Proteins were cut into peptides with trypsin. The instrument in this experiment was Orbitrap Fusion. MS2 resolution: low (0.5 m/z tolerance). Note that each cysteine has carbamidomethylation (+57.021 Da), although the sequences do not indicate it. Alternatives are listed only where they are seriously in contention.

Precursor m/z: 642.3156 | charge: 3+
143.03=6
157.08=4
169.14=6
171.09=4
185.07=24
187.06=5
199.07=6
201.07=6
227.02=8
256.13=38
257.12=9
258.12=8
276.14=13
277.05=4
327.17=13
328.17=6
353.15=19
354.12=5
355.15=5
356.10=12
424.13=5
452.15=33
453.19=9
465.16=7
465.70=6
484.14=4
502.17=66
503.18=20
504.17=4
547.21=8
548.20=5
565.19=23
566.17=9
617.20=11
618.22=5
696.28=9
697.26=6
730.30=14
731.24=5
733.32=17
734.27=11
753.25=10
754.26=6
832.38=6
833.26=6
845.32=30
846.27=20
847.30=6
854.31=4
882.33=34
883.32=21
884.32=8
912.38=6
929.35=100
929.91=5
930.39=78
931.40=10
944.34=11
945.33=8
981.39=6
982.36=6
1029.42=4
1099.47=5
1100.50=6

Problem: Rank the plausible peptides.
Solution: NTHVIMGEVVDIDPEEK [almost certain]

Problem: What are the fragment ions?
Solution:
* 199.07 = b2-NH3
* 276.14 = y2
* 353.15 = b3
* 354.12 = b3 isotope
* 424.13 = a4
* 452.15 = b4
* 453.19 = b4 isotope
* 484.14 = y4-H2O
* 502.17 = y4
* 503.18 = y4 isotope
* 547.21 = b5-H2O
* 565.19 = b5
* 566.17 = b5 isotope
* 617.20 = y5
* 618.22 = y5 isotope
* 696.28 = b6
* 730.30 = y6
* 731.24 = y6 isotope
* 753.25 = b7
* 754.26 = b7 isotope
* 845.32 = y7
* 846.27 = y7 isotope
* 882.33 = b8
* 883.32 = b8 isotope
* 944.34 = y8
* 945.33 = y8 isotope
* 981.39 = b9

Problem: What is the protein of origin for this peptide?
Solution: NADH:ubiquinone reductase (non-electrogenic) (Tery_2062, Q113M1), residues 82 to 98.

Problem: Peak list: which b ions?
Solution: b3, b4, b5, b6, b7, b8 and b9.